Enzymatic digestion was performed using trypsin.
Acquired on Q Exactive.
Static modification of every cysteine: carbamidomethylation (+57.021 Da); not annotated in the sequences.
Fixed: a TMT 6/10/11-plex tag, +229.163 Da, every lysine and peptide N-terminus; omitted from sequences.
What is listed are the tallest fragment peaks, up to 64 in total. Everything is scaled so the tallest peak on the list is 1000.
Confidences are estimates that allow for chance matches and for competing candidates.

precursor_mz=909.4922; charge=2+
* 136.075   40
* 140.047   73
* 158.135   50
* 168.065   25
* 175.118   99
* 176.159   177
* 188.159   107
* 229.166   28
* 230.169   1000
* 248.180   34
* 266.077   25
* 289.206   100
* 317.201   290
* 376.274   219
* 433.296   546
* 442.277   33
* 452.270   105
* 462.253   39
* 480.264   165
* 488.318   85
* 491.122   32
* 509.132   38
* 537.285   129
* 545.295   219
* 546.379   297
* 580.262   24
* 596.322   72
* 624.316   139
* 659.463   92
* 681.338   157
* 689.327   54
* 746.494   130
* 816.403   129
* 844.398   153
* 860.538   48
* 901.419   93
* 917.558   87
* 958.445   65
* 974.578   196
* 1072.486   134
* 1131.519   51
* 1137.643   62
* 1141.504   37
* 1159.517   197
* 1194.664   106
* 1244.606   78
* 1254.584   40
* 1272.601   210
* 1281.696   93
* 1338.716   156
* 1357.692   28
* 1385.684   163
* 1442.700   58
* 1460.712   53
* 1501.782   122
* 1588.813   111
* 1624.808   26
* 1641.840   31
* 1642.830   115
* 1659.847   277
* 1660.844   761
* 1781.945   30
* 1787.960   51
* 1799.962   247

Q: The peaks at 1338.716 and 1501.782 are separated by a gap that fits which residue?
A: The gap amounts to 163.066; the matching residue is tyrosine (Y) at residue mass 163.063.

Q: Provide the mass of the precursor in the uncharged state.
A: The expression (m/z − 1.00728) × 2 evaluates to 1816.970 Da.

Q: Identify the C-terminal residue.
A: The residue is lysine (K).

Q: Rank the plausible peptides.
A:
1. SYGSGYGGNSLLGK - 0.99

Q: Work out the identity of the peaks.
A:
376.274	y1
433.296	y2
546.379	y3
659.463	y4
746.494	y5
860.538	y6
917.558	y7
974.578	y8
1137.643	y9
1194.664	y10
1281.696	y11
1338.716	y12
1501.782	y13
317.201	b1
480.264	b2
537.285	b3
624.316	b4
681.338	b5
844.398	b6
901.419	b7
958.445	b8
1072.486	b9
1159.517	b10
1272.601	b11
1385.684	b12
1442.700	b13
462.253	b2-H2O
1141.504	b10-H2O
1254.584	b11-H2O
289.206	a1
452.270	a2
596.322	a4
816.403	a6
1131.519	a10
1244.606	a11
1357.692	a12
136.075	imm. Y
230.169	intact tag

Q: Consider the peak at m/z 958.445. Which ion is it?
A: m/z 958.445 is b8: the first 8 residues (SYGSGYGG), charge 1+.

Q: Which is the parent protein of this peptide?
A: phosphoenolpyruvate carboxykinase (GTP) (NEMVEDRAFT_v1g166171, A7S417), residues 226 to 239; number of other genes with the same peptide: 1.